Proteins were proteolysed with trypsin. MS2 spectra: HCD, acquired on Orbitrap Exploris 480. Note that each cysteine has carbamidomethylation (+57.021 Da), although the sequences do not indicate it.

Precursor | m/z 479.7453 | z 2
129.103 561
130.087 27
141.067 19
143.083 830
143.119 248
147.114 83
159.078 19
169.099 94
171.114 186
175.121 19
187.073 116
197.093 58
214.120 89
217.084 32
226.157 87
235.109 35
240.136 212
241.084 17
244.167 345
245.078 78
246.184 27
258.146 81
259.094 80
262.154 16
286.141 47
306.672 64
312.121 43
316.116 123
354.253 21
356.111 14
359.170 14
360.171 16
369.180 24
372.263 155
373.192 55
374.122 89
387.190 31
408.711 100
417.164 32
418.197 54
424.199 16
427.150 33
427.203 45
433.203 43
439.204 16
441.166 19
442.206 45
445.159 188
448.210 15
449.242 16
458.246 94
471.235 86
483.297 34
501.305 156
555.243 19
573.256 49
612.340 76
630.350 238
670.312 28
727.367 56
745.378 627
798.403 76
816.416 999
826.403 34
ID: (+43.01)-VADEEKPK, low, 55%; alternatively none of these, low, 45%
Measured neutral mass: 957.476 Da
Fragment ions:
  816.416 y7
  143.083 b1
  745.378 y6
  129.103 y1-H2O
  244.167 y2
  630.350 y5
  240.136 int EK-H2O
  445.159 int ADEE
  501.305 y4
  372.263 y3
  316.116 int ADE
  187.073 int AD
  408.711 y7++
  214.120 b2
  374.122 int DEE
  226.157 y2-H2O
  471.235 precursor-NH3++
  147.114 y1
  258.146 int EK
  259.094 int EE
  245.078 int DE
  612.340 y5-H2O
  798.403 y7-H2O
  306.672 y5-H2O++
  727.367 y6-H2O
  373.192 y6++
  483.297 y4-H2O
  217.084 int DE-CO
  387.190 int EEK
  130.087 y1-NH3
  369.180 int EEK-H2O
  354.253 y3-H2O
  159.078 int AD-CO
  241.084 int EE-H2O
  356.111 int DEE-H2O